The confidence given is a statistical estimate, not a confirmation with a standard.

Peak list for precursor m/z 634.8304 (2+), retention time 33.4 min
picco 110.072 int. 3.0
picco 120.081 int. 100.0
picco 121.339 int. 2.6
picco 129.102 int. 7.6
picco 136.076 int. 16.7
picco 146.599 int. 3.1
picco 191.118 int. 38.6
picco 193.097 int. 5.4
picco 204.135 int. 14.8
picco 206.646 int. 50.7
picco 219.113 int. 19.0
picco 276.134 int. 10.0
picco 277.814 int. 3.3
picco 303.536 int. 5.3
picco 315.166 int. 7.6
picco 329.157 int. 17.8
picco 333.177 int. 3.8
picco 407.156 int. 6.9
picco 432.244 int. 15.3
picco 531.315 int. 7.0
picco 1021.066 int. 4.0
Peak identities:
204.135: y2 +GK
333.177: y3 +E
432.244: y4 +V
531.315: y5 +V
219.113: b2 +FA
276.134: b3 +G
129.102: y1-H2O
315.166: y3-H2O
191.118: a2
407.156: internal AGYD
120.081: Imm-F
136.076: Imm-Y
Sequences that fit:
* FAGYDAIVVEGK, firm, 99%
Modifications: none | Calculated mass: 1267.6449 Da | Source protein: Tungsten-containing aldehyde ferredoxin oxidoreductase (aor, Q51739) | Observed mass: 1267.646 Da

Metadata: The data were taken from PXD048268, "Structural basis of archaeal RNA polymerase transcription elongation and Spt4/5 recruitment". Sample origin: Pyrococcus furiosus. Sample details: material: His-tag affinity eluate from cell lysate; genotype: His-tagged rpoD (RNA polymerase subunit D); treatment: pulldown bait: His-tagged RNA polymerase; time: 12 hours growth; medium: half-strength SME with yeast extract, peptone, pyruvate; setting: 95 °C, anaerobic. Digestion was done with trypsin. The instrument in this experiment was Q Exactive HF.